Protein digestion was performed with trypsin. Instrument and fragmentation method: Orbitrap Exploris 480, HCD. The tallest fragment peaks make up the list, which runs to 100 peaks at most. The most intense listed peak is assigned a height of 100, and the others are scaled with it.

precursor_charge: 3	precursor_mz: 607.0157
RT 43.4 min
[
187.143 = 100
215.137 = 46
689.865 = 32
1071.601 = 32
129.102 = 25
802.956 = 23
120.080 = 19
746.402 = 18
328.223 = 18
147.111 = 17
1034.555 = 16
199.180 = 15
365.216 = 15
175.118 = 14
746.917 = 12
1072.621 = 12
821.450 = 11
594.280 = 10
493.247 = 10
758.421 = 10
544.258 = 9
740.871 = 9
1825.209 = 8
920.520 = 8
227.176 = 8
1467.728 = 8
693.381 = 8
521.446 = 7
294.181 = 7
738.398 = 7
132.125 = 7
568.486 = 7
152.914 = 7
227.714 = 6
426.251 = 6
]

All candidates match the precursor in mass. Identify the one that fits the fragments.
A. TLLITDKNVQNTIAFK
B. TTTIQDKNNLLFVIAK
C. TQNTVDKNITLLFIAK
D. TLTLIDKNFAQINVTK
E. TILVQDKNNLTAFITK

A fits best.

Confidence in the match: confident, 99%
Fragment annotation: 120.080 immonium F, 129.102 y1-H2O, 147.111 y1, 187.143 a2, 199.180 LL-CO internal, 215.137 b2, 227.176 LL internal, 294.181 y2, 328.223 b3, 365.216 y3, 689.865 y12 2+, 693.381 y6, 746.402 y13 2+, 802.956 y14 2+, 821.450 y7, 920.520 y8, 1034.555 y9